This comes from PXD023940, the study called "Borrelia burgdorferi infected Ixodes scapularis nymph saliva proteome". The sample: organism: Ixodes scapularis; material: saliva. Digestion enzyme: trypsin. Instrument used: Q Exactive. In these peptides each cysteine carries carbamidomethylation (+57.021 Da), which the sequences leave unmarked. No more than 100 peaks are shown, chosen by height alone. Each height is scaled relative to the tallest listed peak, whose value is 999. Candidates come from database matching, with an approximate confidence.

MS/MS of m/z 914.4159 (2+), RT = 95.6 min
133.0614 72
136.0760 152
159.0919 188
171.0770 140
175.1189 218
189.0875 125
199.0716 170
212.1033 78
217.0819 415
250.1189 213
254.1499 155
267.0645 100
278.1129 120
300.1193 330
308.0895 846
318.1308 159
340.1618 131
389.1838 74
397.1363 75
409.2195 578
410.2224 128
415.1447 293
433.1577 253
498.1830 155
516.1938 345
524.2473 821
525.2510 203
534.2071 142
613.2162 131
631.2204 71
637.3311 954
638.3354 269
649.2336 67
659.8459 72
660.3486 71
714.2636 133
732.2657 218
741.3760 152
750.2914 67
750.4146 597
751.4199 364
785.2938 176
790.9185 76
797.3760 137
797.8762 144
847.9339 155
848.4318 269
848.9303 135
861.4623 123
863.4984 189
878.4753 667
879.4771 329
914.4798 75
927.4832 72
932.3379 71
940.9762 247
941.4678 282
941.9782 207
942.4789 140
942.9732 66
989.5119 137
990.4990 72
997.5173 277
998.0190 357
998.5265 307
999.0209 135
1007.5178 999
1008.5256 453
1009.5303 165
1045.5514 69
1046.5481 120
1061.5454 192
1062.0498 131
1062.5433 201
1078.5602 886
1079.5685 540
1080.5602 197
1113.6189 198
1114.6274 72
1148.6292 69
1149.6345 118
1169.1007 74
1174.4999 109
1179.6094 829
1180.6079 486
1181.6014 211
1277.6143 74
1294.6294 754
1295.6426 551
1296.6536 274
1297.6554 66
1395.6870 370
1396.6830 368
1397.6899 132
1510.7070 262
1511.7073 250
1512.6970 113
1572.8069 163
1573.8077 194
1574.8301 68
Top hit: ESTDTDTAEQIIDSFR 0.99
PTMs: none
Calculated mass: 1826.8170 Da
Mass error: +0.1 ppm
Explained intensity: 65%
Observed mass: 1826.817 Da
Order taken from the database: E1-S2, S14-F15
Identified fragments:
y1 175.1189
y3 409.2195
y4 524.2473
y5 637.3311
y6 750.4146
y7 878.4753
y8 1007.5178
y9 1078.5602
y10 1179.6094
y11 1294.6294
y12 1395.6870
y13 1510.7070
b2 217.0819
b3 318.1308
b4 433.1577
b5 534.2071
b6 649.2336
b7 750.2914
y8-H2O 989.5119
y8-NH3 990.4990
y11-NH3 1277.6143
y14-H2O²⁺ 797.3760
b2-H2O 199.0716
b3-H2O 300.1193
b4-H2O 415.1447
b5-H2O 516.1938
b6-H2O 631.2204
b7-H2O 732.2657
b9-H2O 932.3379
a2 189.0875
y3+i 410.2224
y4+i 525.2510
y5+i 638.3354
y6+i 751.4199
y14-H2O²⁺+i 797.8762
y7+i 879.4771
y8+i 1008.5256
y8+2i 1009.5303
y9+i 1079.5685
y10+i 1180.6079
y10+2i 1181.6014
y11+i 1295.6426
y11+2i 1296.6536
y11+3i 1297.6554
y12+i 1396.6830
y12+2i 1397.6899
y13+i 1511.7073